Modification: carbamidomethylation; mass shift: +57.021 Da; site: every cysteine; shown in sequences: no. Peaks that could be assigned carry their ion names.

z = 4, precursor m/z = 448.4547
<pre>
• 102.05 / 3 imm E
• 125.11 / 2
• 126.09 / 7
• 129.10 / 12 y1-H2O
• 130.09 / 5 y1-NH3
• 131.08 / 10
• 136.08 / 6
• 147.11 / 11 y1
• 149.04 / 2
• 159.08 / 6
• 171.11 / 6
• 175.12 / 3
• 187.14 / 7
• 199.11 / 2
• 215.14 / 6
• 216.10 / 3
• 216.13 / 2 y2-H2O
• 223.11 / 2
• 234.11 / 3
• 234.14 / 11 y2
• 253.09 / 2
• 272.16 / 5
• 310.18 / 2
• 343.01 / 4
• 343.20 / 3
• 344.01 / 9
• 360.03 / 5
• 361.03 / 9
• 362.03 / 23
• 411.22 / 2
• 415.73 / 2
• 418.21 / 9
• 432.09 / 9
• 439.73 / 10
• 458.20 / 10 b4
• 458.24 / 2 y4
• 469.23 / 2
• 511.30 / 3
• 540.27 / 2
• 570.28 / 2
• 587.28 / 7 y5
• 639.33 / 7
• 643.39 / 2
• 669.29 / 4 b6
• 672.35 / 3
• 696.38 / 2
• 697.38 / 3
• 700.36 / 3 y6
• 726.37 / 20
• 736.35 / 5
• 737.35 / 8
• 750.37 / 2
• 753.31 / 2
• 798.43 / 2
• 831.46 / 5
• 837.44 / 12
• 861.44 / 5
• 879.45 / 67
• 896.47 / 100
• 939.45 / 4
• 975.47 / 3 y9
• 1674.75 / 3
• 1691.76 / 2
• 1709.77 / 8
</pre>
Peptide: GREDPNM[Oxidation]SSTIESHSK 0.90
Modified residues: oxidation on M7
Theoretical neutral mass: 1789.7901 Da
Mass error: -0.2 ppm
Backbone bonds with an ion: 8 of 15
Protein match: Uncharacterized protein LOC104210286 isoform X1 (LOC104210286, A0A1U7V6U3)
Residues whose order the peaks leave open: G1-D4, P5-N6, S8-T10, S13-H14

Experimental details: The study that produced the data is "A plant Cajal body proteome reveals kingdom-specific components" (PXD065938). Taxonomy: Nicotiana benthamiana. Digestion was done with trypsin. Peaks come from MaxQuant's processed lists, in which most multiply charged fragments are given as 1+.